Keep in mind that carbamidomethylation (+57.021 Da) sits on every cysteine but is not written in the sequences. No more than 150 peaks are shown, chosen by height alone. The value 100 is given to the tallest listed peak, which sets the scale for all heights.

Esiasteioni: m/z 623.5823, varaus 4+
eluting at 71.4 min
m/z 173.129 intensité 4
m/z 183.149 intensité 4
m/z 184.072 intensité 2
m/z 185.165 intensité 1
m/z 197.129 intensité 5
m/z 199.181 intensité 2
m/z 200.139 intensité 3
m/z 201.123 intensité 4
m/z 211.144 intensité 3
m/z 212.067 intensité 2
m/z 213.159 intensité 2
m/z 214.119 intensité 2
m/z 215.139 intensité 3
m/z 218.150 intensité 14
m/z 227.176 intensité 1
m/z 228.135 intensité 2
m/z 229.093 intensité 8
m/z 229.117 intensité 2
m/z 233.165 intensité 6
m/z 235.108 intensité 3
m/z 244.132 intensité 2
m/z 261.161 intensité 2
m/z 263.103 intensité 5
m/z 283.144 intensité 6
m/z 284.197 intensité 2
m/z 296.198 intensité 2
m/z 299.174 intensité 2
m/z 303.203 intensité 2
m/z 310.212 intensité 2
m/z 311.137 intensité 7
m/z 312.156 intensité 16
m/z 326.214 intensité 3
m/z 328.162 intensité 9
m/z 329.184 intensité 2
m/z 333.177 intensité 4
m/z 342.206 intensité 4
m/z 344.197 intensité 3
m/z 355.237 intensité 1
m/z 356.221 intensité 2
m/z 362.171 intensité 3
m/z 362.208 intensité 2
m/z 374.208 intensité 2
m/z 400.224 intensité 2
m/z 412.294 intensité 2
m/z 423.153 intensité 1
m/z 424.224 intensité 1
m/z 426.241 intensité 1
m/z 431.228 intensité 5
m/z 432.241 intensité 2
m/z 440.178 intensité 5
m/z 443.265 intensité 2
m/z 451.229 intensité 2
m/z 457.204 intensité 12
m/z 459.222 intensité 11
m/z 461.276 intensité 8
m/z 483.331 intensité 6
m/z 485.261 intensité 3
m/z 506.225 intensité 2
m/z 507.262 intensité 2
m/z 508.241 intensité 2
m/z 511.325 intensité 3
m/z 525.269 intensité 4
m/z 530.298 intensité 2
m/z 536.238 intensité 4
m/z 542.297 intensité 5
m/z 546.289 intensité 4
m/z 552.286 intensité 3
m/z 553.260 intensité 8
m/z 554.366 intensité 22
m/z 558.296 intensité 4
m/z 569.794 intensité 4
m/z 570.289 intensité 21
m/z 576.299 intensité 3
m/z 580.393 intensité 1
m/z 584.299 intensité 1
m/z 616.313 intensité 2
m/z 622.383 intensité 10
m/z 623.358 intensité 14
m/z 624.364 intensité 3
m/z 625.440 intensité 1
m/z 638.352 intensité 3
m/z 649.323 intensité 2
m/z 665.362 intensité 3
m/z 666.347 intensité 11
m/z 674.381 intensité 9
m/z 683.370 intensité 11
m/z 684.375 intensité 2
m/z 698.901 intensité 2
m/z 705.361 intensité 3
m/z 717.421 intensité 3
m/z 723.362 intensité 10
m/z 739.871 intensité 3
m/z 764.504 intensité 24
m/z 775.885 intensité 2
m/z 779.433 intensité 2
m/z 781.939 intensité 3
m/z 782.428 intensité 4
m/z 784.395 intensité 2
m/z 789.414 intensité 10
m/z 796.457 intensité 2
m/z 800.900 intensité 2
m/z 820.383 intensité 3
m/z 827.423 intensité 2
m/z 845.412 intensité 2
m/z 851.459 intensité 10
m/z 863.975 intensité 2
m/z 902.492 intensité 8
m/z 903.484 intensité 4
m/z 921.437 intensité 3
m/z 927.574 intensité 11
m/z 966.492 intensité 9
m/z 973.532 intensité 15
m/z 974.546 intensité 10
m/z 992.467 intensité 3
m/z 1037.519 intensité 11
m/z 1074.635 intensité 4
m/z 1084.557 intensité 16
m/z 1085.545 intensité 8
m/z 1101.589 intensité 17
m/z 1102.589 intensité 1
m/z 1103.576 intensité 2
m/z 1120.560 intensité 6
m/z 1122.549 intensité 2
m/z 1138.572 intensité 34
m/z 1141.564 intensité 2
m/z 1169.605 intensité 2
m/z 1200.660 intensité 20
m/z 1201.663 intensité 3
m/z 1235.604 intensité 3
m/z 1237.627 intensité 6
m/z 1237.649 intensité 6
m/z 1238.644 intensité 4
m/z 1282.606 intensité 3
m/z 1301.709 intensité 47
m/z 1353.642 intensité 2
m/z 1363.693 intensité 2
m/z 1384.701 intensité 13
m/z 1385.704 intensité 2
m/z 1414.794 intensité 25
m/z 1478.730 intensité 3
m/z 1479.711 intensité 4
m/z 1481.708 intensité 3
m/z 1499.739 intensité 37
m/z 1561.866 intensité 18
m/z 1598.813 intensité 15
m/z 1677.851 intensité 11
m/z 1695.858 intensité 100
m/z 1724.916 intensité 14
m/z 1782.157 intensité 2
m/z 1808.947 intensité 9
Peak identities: y2 (218.15), y3 (333.18), y4 (461.28), y5 (576.30), y6 (723.36), y7 (851.46), y7²⁺ (426.24), y8 (966.49), y9 (1037.52), y10 (1138.57), y10²⁺ (569.79), y11 (1237.65), y12 (1384.70), y13 (1499.74), y14 (1598.81), y15 (1695.86), y16 (1808.95), b2 (229.09), b3 (328.16), b4 (457.20), b5 (570.29), b6 (683.37), b7 (796.46), y2-NH3 (201.12), y4-H2O (443.27), y5-H2O (558.30), y6-H2O (705.36), y10-H2O (1120.56), y15-H2O (1677.85), b2-NH3 (212.07), b3-NH3 (311.14), b4-NH3 (440.18), b5-NH3 (553.26), b6-H2O (665.36), b6-NH3 (666.35), b7-NH3 (779.43), a5 (542.30), internal-LP-CO (183.15), internal-PV (197.13), internal-LI-CO (199.18), internal-LP (211.14), internal-NV (214.12), internal-LI (227.18), internal-VE (229.12), internal-DF-CO (235.11), internal-DK (244.13), internal-DF (263.10), internal-LPV (310.21), internal-PVD (312.16), internal-ELI (356.22), internal-VDF (362.17), internal-PVDF (459.22), internal-DKFD (506.23), b6 isotope (684.38), y11 isotope (1238.64), y12 isotope (1385.70)
Proposed sequence: NNVELILPVDFVTADKFDKDAK 0.99
Mods: none
Elemental formula: C113H179N27O36
Precursor mass error: -0.2 ppm
Bonds covered: 19 of 21
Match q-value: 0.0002
Protein: Phosphoglycerate kinase (PGK1, P46273)
Location: 275-296
Protein's organism: Candida albicans
Residues the ladder does not order: A21-K22
Apparently also in the isolation window: AKLVAAPLYFITVQALDKNEGVK/4 at m/z 622.86, with b2 (200.14), y3 (303.20), b4 (412.29), b5 (483.33), y5 (546.29), b6 (554.37), y6 (674.38), b8 (764.50), y7 (789.41), y8 (902.49), y9 (973.53), b10 (1074.64), y10 (1101.59), y11 (1200.66), y12 (1301.71), y13 (1414.79), y14 (1561.87), y15 (1724.92)

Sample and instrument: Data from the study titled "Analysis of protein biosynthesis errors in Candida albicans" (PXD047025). This one is from Candida albicans. Recorded for this sample: strain: T0; genotype: wild type; material: cells; medium: YPD; time: exponential phase (OD 1.0-1.5). Enzyme used for proteolysis: trypsin. Spectrometer: Q Exactive.